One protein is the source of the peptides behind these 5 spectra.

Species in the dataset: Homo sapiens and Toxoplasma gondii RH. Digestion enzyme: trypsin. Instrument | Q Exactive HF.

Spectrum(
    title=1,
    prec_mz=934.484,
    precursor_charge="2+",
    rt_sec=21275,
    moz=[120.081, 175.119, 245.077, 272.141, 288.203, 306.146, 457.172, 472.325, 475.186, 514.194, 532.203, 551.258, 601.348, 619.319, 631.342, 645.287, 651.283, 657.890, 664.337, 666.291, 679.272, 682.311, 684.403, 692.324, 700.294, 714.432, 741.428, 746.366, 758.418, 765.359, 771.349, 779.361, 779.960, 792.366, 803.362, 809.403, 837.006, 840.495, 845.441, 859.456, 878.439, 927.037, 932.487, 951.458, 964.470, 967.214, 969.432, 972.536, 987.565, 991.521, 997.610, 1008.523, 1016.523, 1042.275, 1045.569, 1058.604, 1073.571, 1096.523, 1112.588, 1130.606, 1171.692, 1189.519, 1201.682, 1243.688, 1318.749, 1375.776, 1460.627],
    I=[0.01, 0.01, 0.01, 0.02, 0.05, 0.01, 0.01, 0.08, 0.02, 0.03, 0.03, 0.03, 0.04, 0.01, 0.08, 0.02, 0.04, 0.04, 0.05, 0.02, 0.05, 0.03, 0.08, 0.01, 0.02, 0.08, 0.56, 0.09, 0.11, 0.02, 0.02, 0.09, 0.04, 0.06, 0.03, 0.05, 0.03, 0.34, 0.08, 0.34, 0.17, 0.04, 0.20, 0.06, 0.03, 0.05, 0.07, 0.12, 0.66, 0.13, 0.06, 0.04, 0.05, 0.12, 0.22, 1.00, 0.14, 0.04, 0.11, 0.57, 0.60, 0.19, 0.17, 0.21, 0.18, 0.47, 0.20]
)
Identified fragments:
ion	m/z
imm F	120.081
y1	175.119
b2	245.077
internal FTG	306.146
y4	472.325
b4-H2O	475.186
b5-H2O	532.203
b6-H2O	679.272
y6	684.403
y7	741.428
b7-H2O	792.366
y8	840.495
y9	987.565
y10	1058.604
y11	1171.692
y12	1318.749
y13	1375.776
Sequence: EDFTGFLAFVGPDLLAR
Match confidence: secure, 98%
Lower-ranked matches: none found

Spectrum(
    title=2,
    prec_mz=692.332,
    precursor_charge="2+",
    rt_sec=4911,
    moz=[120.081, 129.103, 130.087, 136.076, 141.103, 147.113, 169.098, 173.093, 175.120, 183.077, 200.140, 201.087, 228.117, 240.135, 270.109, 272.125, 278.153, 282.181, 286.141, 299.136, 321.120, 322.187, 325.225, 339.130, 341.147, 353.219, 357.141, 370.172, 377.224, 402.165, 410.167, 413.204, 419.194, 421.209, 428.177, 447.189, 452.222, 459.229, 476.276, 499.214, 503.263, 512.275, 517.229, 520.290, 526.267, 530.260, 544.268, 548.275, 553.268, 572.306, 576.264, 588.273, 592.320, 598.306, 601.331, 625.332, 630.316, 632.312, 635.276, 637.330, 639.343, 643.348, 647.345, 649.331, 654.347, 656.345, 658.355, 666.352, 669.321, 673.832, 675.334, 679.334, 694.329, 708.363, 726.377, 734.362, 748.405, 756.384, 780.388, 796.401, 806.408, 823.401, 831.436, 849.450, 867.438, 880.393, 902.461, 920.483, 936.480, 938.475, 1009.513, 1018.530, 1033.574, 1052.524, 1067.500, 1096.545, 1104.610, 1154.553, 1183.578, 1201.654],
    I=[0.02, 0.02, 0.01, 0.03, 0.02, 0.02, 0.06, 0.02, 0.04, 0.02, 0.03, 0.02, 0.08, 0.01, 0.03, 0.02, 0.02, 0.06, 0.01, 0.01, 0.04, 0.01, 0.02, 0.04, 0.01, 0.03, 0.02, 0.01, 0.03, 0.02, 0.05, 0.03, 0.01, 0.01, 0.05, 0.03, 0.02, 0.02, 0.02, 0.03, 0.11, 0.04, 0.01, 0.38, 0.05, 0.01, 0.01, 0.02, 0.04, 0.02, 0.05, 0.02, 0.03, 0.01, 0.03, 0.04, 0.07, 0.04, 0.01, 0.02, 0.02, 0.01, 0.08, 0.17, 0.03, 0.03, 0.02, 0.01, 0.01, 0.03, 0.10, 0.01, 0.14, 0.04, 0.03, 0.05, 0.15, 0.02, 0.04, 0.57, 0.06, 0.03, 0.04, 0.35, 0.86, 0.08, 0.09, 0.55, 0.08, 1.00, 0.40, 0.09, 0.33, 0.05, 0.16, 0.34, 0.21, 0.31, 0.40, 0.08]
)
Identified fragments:
ion	m/z
imm F	120.081
a2	173.093
y1	175.120
b2-H2O	183.077
b2	201.087
b3-H2O	270.109
y2	322.187
b4-H2O	357.141
internal AAFE	419.194
b5-H2O	428.177
b6-H2O	499.214
y4-NH3	503.263
b6	517.229
y4	520.290
y5	649.331
y6	796.401
y7	867.438
y8	938.475
y9	1009.513
y10	1096.545
y11	1183.578
Sequence: EASSAAAFEPTFR
Match confidence: secure, 99%
Lower-ranked matches: none found

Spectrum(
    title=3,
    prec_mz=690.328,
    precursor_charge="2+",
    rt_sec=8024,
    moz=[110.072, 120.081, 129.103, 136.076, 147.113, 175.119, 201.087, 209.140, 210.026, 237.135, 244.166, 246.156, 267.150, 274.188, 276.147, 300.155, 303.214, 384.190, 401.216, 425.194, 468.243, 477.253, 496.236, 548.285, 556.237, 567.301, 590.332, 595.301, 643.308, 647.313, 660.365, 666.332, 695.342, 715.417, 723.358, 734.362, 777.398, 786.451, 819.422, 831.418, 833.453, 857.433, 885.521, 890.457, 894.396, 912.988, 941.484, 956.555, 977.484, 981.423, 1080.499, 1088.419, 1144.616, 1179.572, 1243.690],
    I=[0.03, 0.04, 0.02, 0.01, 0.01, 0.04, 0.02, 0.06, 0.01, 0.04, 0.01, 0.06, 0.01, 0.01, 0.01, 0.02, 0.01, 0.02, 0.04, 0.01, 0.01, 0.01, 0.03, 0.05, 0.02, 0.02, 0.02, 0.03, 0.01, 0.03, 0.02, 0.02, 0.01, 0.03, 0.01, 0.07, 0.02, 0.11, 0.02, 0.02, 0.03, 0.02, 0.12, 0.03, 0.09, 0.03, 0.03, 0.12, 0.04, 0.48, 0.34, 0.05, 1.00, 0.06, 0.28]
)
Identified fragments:
ion	m/z
imm F	120.081
y1	175.119
b2	201.087
b3	300.155
y3-NH3	384.190
y3	401.216
b5-H2O	468.243
y4	548.285
y5	734.362
y6	894.396
y7	981.423
y8	1080.499
y9	1179.572
Sequence: EAVVSC[Carbamidomethyl]WFPER
Match confidence: secure, 99%
Lower-ranked matches: none found
Apparently also in the isolation window: HVGMAVAGLLADAR/2 at m/z 690.88, with b2 237.135, y2 246.156, b4 425.194, b5 496.236, b6 595.301, y7 715.417, b8 723.358, y8 786.451, y9 885.521, y10 956.555, y12 1144.616, y13 1243.690

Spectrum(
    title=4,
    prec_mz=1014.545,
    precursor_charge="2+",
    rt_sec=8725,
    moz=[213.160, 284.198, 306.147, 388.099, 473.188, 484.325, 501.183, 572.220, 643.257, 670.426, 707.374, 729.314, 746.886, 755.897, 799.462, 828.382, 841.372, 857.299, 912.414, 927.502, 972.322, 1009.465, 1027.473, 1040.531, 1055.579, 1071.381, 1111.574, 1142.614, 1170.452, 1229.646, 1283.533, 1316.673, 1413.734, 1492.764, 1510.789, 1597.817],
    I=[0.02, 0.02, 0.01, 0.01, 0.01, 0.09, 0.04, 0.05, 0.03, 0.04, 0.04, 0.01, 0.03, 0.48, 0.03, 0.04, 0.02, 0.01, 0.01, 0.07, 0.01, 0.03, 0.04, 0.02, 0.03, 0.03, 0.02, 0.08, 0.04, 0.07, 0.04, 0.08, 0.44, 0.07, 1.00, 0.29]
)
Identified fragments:
ion	m/z
b2	213.160
b3	284.198
internal AFS	306.147
y4	484.325
y6	670.426
y13(2+)	707.374
y14-H2O(2+)	746.886
y14(2+)	755.897
y7	799.462
y9	1055.579
y10	1142.614
y11	1229.646
y12	1316.673
y13	1413.734
y14-H2O	1492.764
y14	1510.789
y15	1597.817
Sequence: LVAFSPPSSSQQESVPVLR
Match confidence: secure, 99%
Lower-ranked matches: none found

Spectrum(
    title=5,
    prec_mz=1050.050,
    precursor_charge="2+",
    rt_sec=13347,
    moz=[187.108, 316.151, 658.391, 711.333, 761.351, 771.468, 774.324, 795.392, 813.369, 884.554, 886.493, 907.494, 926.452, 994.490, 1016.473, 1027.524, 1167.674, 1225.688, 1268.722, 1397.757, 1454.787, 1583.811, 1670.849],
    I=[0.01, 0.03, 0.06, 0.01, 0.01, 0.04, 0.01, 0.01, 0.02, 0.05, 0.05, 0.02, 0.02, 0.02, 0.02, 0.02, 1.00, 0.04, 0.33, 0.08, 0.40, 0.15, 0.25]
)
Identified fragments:
ion	m/z
b2	187.108
b3	316.151
y6	658.391
y7	771.468
b8-H2O	813.369
y8	884.554
y11	1167.674
y12	1268.722
y13	1397.757
y14	1454.787
y15	1583.811
y16	1670.849
Sequence: SVELSEGETPGELIGEVVVR
Match confidence: secure, 99%
Lower-ranked matches: none found

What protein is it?
Bacterial alpha-2-macroglobulin MG10 domain-containing protein (BN1205_038390, B9QNR2, Toxoplasma gondii).